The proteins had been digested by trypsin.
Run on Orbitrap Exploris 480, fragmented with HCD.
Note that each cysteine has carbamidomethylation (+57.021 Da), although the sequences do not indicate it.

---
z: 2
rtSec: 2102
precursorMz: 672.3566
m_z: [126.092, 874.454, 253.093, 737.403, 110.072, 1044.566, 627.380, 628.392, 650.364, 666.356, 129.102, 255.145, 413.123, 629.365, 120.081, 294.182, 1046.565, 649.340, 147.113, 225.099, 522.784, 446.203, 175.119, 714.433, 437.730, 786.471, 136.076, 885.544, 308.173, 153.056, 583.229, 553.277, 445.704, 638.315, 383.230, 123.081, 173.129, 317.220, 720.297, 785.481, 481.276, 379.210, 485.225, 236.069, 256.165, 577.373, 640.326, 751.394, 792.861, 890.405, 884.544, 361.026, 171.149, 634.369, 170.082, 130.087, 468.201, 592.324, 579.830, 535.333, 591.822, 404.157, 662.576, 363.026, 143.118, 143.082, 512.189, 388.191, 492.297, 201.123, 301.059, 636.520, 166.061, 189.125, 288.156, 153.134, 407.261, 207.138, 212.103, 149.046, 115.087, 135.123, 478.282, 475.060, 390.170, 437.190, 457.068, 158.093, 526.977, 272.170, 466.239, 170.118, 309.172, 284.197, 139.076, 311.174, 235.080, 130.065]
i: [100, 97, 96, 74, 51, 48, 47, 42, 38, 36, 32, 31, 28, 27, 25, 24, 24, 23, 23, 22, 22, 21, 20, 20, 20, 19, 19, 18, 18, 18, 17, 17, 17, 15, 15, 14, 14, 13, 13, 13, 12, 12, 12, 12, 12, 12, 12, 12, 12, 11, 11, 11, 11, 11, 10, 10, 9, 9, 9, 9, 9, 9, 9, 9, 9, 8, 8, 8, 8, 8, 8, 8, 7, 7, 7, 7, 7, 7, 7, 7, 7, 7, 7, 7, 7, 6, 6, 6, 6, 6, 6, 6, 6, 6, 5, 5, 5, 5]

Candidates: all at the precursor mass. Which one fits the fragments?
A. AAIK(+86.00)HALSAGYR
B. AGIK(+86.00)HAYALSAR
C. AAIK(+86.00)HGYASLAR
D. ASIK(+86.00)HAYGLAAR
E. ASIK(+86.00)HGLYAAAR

A

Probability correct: 99%
Identified fragments: y(1) (175.119), y(4) (466.239), y(5) (553.277), y(6) (666.356), y(7) (737.403), y(8) (874.454), y(8)(2+) (437.730), b(2) (143.082), b(3) (256.165), y(1)-17 (158.093), y(6)-17 (649.340), y(10)-18(2+) (592.324), a(2) (115.087), imm. H (110.072), imm. Y (136.076)